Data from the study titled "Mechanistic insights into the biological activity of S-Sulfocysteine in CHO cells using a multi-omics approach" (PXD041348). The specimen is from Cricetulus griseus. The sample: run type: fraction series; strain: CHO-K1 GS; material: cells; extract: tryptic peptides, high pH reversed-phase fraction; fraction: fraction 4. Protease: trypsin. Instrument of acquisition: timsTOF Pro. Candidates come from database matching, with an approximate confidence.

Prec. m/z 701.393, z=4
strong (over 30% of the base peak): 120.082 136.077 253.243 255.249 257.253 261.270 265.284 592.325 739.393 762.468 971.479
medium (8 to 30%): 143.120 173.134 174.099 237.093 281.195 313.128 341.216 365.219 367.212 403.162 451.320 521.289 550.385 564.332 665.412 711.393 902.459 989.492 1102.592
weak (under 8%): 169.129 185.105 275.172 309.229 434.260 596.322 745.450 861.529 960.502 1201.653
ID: (+304.21)-ESAFYSIVGLNSLGAQVPDVK(+304.21)
P(correct): 99%
Modifications: a TMTpro tag on the N-terminus and a TMTpro tag on K21 | Molecular formula: C115[13C]14H206N26[15N]4O38 | Calculated mass: 2801.5460 Da | Bonds covered: 12 of 20 | Precursor neutral mass: 2801.543 Da | Cleavage: one end was not made by the enzyme | Order not fixed by the main ion series: I7-V8, G9-Q16
Matched peaks:
762.468,y4+
136.077,imm. Y
739.393,b4+
120.082,imm. F
592.325,b3+
971.479,b6-H2O+
989.492,b6+
451.320,y1+
550.385,y2+
665.412,y3+
902.459,b5+
521.289,b2+
564.332,a3+
434.260,b1+
1201.653,b8+
745.450,y4-NH3+
861.529,y5+